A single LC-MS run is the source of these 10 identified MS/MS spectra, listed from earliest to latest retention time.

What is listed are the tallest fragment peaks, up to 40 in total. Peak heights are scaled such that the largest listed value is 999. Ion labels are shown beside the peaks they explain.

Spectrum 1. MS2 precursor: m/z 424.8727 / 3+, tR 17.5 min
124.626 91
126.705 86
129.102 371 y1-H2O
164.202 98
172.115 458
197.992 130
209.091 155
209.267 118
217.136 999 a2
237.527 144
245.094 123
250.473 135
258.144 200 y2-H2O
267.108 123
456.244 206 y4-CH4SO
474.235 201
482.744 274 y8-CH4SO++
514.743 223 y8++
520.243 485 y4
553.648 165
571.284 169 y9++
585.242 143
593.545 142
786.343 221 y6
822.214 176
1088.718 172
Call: MINKEHPM[+15.9949]EK
Estimated confidence: good, 90%
Alternatives: none close
Precursor mass error: -3.1 ppm; Protein match: asparagine synthase (glutamine-hydrolyzing) (Fjoh_2251, A5FHN9); Taxon: Flavobacterium johnsoniae

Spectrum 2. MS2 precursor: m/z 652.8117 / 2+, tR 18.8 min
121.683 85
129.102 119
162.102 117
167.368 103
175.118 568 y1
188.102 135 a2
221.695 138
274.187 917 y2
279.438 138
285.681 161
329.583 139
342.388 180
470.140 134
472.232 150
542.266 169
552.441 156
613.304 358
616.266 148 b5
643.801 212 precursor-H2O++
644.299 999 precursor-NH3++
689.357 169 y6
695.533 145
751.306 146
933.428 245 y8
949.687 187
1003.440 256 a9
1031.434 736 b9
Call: NTRDEATNEVR
Estimated confidence: good, 90%
Alternatives: none close
Precursor mass error: -2.2 ppm; Protein match: Hypothetical lipoprotein (Fjoh_3511, A5FE51); Taxon: Flavobacterium johnsoniae

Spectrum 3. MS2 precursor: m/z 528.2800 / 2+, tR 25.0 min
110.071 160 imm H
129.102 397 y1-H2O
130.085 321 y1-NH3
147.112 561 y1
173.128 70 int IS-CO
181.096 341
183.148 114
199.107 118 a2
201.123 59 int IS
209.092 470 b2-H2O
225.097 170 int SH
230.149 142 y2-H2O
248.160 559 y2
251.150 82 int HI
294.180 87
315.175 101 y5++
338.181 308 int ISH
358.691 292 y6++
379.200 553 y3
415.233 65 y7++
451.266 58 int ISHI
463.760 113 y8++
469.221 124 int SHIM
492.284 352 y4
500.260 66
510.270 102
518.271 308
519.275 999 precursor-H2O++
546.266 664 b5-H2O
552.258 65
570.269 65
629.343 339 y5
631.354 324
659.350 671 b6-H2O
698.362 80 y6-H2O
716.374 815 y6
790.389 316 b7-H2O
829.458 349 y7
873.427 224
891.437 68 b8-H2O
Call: EPISHIMTK
Estimated confidence: firm, 99%
Alternatives: none close
Precursor mass error: -2.5 ppm; Protein match: CBS domain containing protein (Fjoh_1068, A5FL09); Taxon: Flavobacterium johnsoniae

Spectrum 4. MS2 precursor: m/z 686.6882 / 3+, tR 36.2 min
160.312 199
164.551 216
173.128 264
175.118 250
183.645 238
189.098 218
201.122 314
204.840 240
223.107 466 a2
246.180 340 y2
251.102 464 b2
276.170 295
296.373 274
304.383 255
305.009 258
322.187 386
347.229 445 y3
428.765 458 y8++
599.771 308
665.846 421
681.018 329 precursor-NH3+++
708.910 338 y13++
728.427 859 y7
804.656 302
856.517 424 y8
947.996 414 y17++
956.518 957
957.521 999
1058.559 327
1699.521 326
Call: YSEDFKAFDVKGNPLTVK
Estimated confidence: good, 90%
Alternatives: none close
Precursor mass error: -2.0 ppm; Protein match: Peptidase family M61 domain protein (Fjoh_2360, A5FHC7); Taxon: Flavobacterium johnsoniae

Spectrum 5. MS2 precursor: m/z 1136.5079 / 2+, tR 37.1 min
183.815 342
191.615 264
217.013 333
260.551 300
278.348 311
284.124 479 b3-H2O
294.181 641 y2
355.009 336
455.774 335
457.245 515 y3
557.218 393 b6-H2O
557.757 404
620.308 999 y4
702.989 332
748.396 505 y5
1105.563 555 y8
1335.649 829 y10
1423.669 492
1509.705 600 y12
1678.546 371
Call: ETAGTDSTSSTEEDLKYYFK
Estimated confidence: good, 90%
Alternatives: none close
Precursor mass error: -2.4 ppm; Protein match: DUF306 domain-containing protein (Fjoh_4623, A5FB06); Taxon: Flavobacterium johnsoniae

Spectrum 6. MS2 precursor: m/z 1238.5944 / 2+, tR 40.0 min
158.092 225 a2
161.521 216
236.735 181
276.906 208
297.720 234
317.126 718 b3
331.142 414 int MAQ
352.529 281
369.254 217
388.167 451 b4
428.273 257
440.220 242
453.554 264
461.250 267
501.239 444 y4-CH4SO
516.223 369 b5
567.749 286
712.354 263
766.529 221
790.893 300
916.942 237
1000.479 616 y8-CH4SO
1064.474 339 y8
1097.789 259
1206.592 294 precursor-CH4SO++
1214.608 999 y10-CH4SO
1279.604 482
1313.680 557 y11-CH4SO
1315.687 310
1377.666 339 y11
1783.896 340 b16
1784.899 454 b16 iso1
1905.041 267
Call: NAMAQIENNLVTIENQKENM[+15.9949]R
Estimated confidence: good, 90%
Alternatives: none close
Precursor mass error: -4.2 ppm; Protein match: Outer membrane efflux protein (Fjoh_1266, A5FKH5); Taxon: Flavobacterium johnsoniae

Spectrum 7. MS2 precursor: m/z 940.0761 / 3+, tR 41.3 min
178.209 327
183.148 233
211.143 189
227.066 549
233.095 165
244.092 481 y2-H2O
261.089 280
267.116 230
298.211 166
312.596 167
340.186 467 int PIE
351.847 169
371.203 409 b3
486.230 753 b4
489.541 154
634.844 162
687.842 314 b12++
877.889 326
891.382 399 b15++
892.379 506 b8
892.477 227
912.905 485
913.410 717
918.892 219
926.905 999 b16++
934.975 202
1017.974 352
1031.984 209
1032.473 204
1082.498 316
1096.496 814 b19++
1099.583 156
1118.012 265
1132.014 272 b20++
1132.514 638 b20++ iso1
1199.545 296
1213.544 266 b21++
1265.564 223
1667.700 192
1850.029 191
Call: RVDDAYGDRNLVC[+57.0215]SC[+57.0215]APIEAYMEN
Estimated confidence: good, 90%
Alternatives: none close
Precursor mass error: -3.3 ppm; Protein match: Glycine dehydrogenase (decarboxylating) (gcvP, A5FMT0); Taxon: Flavobacterium johnsoniae

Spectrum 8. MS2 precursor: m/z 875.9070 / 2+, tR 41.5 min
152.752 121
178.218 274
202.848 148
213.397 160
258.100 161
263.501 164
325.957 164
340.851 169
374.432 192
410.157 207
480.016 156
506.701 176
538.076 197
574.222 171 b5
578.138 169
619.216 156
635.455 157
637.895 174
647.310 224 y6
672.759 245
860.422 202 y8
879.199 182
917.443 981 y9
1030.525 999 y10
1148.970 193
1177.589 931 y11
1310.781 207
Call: GTDNWFLGNVNGETAR
Estimated confidence: good, 90%
Alternatives: none close
Precursor mass error: -4.3 ppm; Protein match: Candidate alpha-glucosidase Glycoside hydrolase family 97 (Fjoh_4429, A5FBI0); Taxon: Flavobacterium johnsoniae

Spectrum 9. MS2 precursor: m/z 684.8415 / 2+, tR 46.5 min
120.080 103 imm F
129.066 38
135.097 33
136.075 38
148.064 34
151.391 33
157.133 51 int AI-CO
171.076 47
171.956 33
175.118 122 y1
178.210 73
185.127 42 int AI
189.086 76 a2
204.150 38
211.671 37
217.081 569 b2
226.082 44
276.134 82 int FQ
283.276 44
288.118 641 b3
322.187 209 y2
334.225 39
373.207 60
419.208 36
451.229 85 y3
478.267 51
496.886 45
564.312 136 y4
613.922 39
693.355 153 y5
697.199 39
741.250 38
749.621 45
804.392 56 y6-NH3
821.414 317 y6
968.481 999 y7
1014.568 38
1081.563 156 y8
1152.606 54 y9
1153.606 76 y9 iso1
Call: TDAIFQELEFR
Estimated confidence: firm, 99%
Alternatives: none close
Precursor mass error: -2.7 ppm; Protein match: DNA polymerase I (polA, A5FJH6); Taxon: Flavobacterium johnsoniae

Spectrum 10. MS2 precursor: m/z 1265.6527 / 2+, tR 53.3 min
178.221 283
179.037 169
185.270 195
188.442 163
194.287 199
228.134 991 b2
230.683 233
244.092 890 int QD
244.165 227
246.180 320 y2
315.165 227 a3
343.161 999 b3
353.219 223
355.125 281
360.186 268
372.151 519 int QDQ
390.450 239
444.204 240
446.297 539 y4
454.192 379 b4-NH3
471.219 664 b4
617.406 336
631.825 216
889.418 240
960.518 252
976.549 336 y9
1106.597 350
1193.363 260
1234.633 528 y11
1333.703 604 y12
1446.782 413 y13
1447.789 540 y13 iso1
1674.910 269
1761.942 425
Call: VQDQVAESQVIVEETMQGISIVK
Estimated confidence: good, 90%
Alternatives: none close
Precursor mass error: -3.5 ppm; Protein match: ABC transporter related (Fjoh_2815, A5FG40); Taxon: Flavobacterium johnsoniae

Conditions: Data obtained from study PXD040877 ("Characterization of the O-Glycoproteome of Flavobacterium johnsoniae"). Sample species: Flavobacterium johnsoniae UW101. Experimental condition: strain: UW101; extract: SDS-PAGE gel bands, trypsin digest. Proteolysis: trypsin. Instrument used: Orbitrap Fusion Lumos.